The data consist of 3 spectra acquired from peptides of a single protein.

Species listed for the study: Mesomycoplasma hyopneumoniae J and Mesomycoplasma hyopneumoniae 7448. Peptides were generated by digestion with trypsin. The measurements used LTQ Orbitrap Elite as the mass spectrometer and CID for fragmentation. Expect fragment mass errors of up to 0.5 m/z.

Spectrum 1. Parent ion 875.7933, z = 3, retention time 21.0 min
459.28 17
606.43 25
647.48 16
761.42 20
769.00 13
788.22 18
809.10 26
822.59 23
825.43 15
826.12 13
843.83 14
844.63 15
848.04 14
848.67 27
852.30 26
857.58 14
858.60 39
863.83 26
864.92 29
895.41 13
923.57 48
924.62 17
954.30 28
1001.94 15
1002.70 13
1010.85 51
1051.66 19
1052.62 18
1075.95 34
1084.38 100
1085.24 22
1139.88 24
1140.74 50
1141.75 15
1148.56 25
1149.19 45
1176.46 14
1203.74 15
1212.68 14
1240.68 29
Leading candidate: SNKEFLEKLNENKQTSEFIAQK - 99%
Ion assignments: b4 459.28, y5 606.43, y11++ 647.48, y13++ 769.00, b13++ 788.22, y20+++ 809.10, y7 822.59, y14++ 825.43, b14++ 852.30, y8 923.57, y8 isotope 924.62, y16++ 954.30, y17++ or b17++ 1010.85, y9 1051.66, y18++ or b18++ 1084.38, b19++ 1140.74, y19++ 1148.56, b20++ 1176.46, b10 1203.74, y20++ 1212.68

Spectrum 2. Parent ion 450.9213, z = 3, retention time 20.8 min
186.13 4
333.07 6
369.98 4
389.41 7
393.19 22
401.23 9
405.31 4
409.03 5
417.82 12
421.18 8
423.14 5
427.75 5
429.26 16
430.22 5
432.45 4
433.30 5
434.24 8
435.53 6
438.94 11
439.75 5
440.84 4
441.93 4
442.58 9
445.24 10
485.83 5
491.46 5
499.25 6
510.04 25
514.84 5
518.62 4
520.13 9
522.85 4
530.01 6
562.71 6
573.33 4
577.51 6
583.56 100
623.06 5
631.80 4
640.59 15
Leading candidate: ANFLAEKGM[Oxidation]LLK - 99%
Ion assignments: b2 186.13, b3 333.07, y7++ 417.82, b4-NH3 429.26, b4-NH3 isotope 430.22, parent-H2O+++ 445.24, y9++ 510.04, y4 520.13, y10++ 583.56, y11++ 640.59

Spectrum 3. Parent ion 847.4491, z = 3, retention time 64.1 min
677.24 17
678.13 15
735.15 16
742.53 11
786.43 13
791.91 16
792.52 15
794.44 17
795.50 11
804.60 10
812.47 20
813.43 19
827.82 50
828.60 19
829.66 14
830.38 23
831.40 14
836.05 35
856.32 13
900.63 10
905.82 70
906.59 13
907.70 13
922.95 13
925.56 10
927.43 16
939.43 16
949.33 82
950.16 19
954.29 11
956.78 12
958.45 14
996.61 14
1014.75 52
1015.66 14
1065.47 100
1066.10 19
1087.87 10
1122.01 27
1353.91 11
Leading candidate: ANLLTMSVGANDPFLAIFNEFKK - 99%
Ion assignments: y12++ 735.15, y13++ 791.91, y6-H2O 794.44, y6 812.47, y14++ 827.82, b8 830.38, b8 isotope 831.40, y16++ 905.82, y7 925.56, y17++ 949.33, b10 958.45, y8 996.61, y18++ 1014.75, y19++ 1065.47, y20++ 1122.01, y11 1353.91

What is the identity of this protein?
Putative prolipoprotein p65 (MHJ_0656, Q4A932, Mesomycoplasma hyopneumoniae).

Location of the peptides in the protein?
ANLLTMSVGANDPFLAIFNEFKK (162-184), ANFLAEKGMLLK (206-217), SNKEFLEKLNENKQTSEFIAQK (384-405).

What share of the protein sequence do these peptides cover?
The coverage comes to 57 of 627 residues, or 9%.